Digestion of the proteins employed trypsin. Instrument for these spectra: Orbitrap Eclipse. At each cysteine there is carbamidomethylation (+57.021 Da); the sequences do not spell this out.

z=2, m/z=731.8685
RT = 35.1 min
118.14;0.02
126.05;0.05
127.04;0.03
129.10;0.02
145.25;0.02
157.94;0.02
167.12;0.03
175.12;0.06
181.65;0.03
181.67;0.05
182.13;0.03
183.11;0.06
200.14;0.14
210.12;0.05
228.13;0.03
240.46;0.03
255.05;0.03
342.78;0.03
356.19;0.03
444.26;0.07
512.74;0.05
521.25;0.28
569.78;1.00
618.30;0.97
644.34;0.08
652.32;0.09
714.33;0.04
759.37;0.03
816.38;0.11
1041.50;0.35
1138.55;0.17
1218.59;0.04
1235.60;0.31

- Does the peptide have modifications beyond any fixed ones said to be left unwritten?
  No, none.

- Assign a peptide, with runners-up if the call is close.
  QVPPPQGDAEAPTR 99%

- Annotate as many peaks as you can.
  175.12 [y1], 200.14 [a2], 210.12 [b2-H2O], 228.13 [b2], 356.19 [y3-NH3], 444.26 [y4], 512.74 [y10-NH3++], 521.25 [y10++], 569.78 [y11++], 618.30 [y12++], 644.34 [y6], 816.38 [y8], 1041.50 [y10], 1138.55 [y11], 1218.59 [y12-NH3], 1235.60 [y12]

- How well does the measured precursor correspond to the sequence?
  The theoretical value, m/z 731.8679, yields a relative error of +0.8 ppm.